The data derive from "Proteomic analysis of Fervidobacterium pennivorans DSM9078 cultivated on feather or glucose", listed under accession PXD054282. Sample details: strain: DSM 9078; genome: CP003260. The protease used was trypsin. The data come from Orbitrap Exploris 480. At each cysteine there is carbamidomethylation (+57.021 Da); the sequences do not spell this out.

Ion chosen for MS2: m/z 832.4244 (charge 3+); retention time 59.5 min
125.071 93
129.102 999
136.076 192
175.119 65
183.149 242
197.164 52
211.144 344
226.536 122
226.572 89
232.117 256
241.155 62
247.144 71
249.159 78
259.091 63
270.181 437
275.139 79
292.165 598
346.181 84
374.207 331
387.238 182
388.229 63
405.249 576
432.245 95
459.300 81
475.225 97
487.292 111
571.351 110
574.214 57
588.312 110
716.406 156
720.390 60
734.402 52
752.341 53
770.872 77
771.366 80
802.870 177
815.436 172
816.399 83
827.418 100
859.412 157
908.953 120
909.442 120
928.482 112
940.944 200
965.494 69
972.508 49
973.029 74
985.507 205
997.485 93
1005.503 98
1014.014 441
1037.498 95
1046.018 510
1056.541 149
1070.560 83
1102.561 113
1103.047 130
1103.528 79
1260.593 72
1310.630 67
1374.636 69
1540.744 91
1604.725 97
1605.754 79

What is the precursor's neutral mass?
It comes to 2494.251 Da, via (m/z − 1.00728) × 3.

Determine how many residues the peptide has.
Number of residues: 22.

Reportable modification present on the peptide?
Yes. To be listed: oxidation on M12.

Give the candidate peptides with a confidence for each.
- YKLPLYITENGM(+15.99)AGPDKLENGR (prob. 99%)

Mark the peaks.
175.119 = y1 | 346.181 = y3 | 475.225 = y4 | 588.312 = y5 | 716.406 = y6 | 928.482 = y8 | 985.507 = y9 | 1056.541 = y10 | 1260.593 = y12 | 1374.636 = y13 | 752.341 = y14^2 | 1604.725 = y15 | 802.870 = y15^2 | 859.412 = y16^2 | 940.944 = y17^2 | 997.485 = y18^2 | 1046.018 = y19^2 | 1102.561 = y20^2 | 292.165 = b2 | 405.249 = b3 | 770.872 = y15-CH4SO^2 | 827.418 = y16-CH4SO^2 | 1014.014 = y19-CH4SO^2 | 1037.498 = y19-NH3^2 | 1070.560 = y20-CH4SO^2 | 275.139 = b2-NH3 | 387.238 = b3-H2O | 183.149 = internal-LP-CO | 211.144 = internal-LP | 374.207 = internal-PLY | 487.292 = internal-LPLY | 136.076 = imm Y

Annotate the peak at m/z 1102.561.
m/z 1102.561 is y20^2: the last 20 residues (LPLYITENGMAGPDKLENGR), charge 2+.